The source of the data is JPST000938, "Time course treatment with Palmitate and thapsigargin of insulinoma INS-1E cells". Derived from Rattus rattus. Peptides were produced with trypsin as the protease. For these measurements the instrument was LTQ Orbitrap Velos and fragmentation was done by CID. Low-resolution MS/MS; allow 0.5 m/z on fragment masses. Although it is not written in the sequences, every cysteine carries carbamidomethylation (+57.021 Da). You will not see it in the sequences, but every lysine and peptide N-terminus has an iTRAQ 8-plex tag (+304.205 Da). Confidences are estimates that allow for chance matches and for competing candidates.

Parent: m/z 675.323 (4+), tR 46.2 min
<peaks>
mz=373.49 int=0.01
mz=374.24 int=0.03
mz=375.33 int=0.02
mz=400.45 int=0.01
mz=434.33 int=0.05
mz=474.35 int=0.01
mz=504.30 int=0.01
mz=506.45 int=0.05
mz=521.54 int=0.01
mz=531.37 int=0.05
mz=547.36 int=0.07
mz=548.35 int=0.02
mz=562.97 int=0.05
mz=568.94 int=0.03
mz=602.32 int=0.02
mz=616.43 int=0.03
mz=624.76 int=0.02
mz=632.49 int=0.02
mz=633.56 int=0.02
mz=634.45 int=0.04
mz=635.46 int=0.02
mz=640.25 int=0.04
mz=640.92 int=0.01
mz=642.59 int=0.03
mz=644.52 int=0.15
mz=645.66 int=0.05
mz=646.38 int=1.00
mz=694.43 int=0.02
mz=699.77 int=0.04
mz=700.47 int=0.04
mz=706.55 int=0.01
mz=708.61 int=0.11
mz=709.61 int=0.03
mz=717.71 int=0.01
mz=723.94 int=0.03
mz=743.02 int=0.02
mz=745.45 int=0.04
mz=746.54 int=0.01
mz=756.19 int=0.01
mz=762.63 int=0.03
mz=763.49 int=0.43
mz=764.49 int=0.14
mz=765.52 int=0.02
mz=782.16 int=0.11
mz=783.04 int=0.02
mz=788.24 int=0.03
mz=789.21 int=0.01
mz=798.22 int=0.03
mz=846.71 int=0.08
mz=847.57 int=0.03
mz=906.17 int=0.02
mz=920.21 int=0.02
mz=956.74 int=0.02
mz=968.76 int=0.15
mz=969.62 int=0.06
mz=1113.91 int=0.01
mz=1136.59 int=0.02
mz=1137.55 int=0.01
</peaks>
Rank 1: ELSEPM[Oxidation]EFQYLPDTDDRHR
Estimated confidence: 99%
Mods: oxidation on M6
Molecular formula: C109[13C]7H176N31[15N]O40S
Matched intensity: 74%
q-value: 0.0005
Protein match: Transcription factor p65 (Rela, Q7TQN4)
Position in protein: 279-297
Neutral mass: 2697.263 Da
Stretches of unproven order: P12-R19
Peak labels: 434.33 -> b1 | 506.45 -> y8++ | 547.36 -> b2 | 548.35 -> b2 M+1 | 562.97 -> y9++ | 616.43 -> b3-H2O | 634.45 -> b3 | 635.46 -> b3 M+1 | 644.52 -> y10++ | 646.38 -> y15+++ | 708.61 -> y11++ | 745.45 -> b4-H2O | 746.54 -> b4-H2O M+1 | 763.49 -> b4 | 764.49 -> b4 M+1 | 782.16 -> y12++ | 846.71 -> y13++ | 920.21 -> y14++ | 968.76 -> y15++